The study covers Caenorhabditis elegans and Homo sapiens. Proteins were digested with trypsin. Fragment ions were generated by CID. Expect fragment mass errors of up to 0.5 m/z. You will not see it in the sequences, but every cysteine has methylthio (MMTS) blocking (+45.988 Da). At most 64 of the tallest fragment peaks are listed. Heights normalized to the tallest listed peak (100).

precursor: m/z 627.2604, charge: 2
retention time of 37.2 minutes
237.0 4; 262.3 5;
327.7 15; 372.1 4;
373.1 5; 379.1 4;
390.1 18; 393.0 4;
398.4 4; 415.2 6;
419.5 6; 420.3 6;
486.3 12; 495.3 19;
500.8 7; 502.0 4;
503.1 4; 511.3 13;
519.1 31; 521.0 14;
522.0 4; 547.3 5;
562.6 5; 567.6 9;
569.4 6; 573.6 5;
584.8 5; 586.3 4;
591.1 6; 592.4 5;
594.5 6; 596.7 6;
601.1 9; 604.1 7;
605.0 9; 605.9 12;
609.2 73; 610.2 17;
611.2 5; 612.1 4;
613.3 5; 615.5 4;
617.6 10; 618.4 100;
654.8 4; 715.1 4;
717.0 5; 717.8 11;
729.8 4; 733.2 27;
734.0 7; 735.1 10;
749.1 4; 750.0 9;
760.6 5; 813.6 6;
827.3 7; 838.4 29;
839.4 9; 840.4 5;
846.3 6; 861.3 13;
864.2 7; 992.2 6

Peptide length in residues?
It contains 10 residues.

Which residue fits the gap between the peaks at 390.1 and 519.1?
Peak-to-peak difference 129.0; matches glutamate (E), residue mass 129.0.

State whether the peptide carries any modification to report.
No modifications to list.

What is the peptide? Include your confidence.
DCQQTLEQDK, probability 0.99

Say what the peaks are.
237.0: a2
372.1: y3-H2O
373.1: y3-NH3
390.1: y3
393.0: b3
486.3: y8-H2O(2+)
495.3: y8(2+)
503.1: b4-H2O
519.1: y4
521.0: b4
522.0: b4+i
604.1: b5-H2O
605.0: b5-NH3
618.4: parent-H2O(2+)
733.2: y6
735.1: b6
846.3: b7-H2O
861.3: y7
864.2: b7

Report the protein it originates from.
Vitellogenin-6 (vit-6, P18948, Caenorhabditis elegans), residues 234 to 243.

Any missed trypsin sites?
None were missed.

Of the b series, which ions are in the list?
b3, b4, b6 and b7.